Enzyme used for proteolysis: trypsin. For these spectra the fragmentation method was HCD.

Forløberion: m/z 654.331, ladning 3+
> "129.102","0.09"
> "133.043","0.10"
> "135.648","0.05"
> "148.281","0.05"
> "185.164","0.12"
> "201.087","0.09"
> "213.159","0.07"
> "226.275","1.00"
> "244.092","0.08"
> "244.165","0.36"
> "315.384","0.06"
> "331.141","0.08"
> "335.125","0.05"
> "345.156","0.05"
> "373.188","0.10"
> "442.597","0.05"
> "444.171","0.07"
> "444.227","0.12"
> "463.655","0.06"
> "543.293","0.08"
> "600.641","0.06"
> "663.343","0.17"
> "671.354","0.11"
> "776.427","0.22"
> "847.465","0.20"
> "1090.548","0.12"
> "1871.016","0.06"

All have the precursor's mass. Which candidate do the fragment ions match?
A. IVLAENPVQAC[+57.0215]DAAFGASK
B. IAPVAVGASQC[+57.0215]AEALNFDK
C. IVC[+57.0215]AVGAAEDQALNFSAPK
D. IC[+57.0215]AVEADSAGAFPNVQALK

Selected: C, IVC[+57.0215]AVGAAEDQALNFSAPK.

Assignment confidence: 0.99
Explained peaks: {"y1-H2O": 129.102, "Imm-C(cam)": 133.043, "a2": 185.164, "internal AE": 201.087, "b2": 213.159, "internal DQ": 244.092, "y2": 244.165, "internal VC[+57.0215]A": 331.141, "b3": 373.188, "internal AEDQ": 444.171, "b4": 444.227, "b5": 543.293, "y6": 663.343, "b7": 671.354, "y7": 776.427, "y8": 847.465, "y10": 1090.548}